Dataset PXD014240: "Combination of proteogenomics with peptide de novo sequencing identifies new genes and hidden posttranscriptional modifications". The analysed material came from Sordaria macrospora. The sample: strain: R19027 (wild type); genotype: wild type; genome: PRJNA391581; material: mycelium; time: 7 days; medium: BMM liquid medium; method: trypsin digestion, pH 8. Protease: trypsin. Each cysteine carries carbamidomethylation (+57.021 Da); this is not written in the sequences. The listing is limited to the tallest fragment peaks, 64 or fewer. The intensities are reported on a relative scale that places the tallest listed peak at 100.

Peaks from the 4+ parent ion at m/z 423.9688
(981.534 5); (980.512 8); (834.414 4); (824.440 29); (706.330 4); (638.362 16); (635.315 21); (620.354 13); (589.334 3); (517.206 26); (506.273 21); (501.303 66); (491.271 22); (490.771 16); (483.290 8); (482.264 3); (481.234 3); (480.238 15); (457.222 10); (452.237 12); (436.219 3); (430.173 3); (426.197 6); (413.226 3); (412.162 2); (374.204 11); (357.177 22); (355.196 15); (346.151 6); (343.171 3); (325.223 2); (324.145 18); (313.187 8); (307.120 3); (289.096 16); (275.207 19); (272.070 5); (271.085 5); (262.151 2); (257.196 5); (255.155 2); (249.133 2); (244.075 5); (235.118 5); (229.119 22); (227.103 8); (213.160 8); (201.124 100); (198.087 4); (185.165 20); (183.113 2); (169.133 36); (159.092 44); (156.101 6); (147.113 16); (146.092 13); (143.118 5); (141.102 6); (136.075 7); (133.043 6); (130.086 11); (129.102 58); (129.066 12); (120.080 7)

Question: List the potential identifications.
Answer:
#1 DIQCPVGVWHPEKK 99%

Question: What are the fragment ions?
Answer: y1-H2O at 129.102, y1-NH3 at 130.086, C(cam) immonium at 133.043, y1 at 147.113, W immonium at 159.092, a2 at 201.124, int(PE) at 227.103, b2 at 229.119, int(HP) at 235.118, y2-H2O at 257.196, y2 at 275.207, int(QC) at 289.096, int(WH) at 324.145, int(PEK) at 355.196, b3 at 357.177, int(GVWH) at 480.238, y4-H2O at 483.290, y8++ at 490.771, y4 at 501.303, b4 at 517.206, y5-H2O at 620.354, y5 at 638.362, y6 at 824.440

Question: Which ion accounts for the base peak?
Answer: The peak at m/z 201.124 is assigned to a2, which represents the first 2 residues (DI), charge 1+, minus CO.